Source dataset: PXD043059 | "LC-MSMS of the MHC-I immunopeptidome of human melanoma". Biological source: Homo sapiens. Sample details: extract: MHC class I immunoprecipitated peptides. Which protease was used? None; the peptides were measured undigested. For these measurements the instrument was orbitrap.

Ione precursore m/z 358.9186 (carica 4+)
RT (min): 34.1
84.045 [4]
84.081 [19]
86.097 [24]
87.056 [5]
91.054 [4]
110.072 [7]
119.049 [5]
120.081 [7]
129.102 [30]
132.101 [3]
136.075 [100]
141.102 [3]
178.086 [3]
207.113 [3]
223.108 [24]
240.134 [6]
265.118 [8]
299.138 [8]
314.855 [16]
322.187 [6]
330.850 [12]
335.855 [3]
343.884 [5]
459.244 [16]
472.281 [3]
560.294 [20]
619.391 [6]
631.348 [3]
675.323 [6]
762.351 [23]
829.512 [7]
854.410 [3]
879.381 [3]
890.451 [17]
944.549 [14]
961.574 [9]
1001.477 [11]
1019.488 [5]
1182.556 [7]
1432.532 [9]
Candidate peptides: {"SYYEKSDTHRF": "99%"}
Modified residues: none; Molecular formula: C64H89N17O21; Monoisotopic mass: 1431.6419 Da; Mass error: +2.4 ppm; Matched intensity: 58%; Backbone bonds with an ion: 8 of 10; Protein match: Intraflagellar transport protein 140 homolog (IFT140, Q96RY7); Protein positions: 922-932; Species: Homo sapiens
Identified fragments: 84.045 [E-H2O immonium], 84.081 [K-NH3 immonium], 110.072 [H immonium], 120.081 [F immonium], 136.075 [Y immonium], 223.108 [a2], 322.187 [y2], 459.244 [y3], 560.294 [y4], 675.323 [y5], 762.351 [y6], 890.451 [y7], 1001.477 [y8-H2O], 1019.488 [y8], 1182.556 [y9]